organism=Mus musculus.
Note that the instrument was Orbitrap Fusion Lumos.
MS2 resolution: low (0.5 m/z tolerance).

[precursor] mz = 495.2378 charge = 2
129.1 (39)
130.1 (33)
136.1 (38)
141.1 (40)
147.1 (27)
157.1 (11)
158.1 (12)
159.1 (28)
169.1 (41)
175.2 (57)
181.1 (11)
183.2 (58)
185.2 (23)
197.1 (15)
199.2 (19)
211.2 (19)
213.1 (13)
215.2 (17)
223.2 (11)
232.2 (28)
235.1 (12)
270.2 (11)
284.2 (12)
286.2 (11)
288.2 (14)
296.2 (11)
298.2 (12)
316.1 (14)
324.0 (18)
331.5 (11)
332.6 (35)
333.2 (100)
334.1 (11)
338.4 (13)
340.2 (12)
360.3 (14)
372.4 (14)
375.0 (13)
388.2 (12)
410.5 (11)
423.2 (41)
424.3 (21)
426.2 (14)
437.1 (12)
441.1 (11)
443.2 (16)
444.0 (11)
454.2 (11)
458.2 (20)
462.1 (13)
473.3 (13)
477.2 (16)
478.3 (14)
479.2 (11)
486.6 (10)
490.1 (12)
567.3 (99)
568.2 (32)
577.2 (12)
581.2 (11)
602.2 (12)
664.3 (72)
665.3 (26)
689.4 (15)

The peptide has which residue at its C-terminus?
Arginine, i.e. R.

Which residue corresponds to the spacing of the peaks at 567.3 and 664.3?
The distance between the peaks is 97.0, which fits the residue mass of proline (P), 97.1.

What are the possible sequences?
[Ammonia-loss]-QVDPAYTGR
Conf.: 0.99

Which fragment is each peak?
| m/z | ion |
|---|---|
| 333.2 | y3 |
| 567.3 | y5 |
| 664.3 | y6 |
| 183.2 | a2 |
| 175.2 | y1 |
| 423.2 | b4 |
| 136.1 | Y immonium |
| 332.6 | y6(2+) |
| 568.2 | y5 iso1 |
| 232.2 | y2 |
| 665.3 | y6 iso1 |
| 211.2 | b2 |
| 215.2 | y2-17 |
| 298.2 | a3 |
| 157.1 | y1-18 |

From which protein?
Epidermal growth factor receptor substrate 15-like 1 (Eps15l1, Q60902), residues 25 to 33.

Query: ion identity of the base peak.
The ion observed at m/z 333.2 is y3. It represents the last 3 residues (TGR), charge 1+.

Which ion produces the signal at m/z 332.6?
For m/z 332.6, the assignment is y6(2+): the last 6 residues (PAYTGR), charge 2+.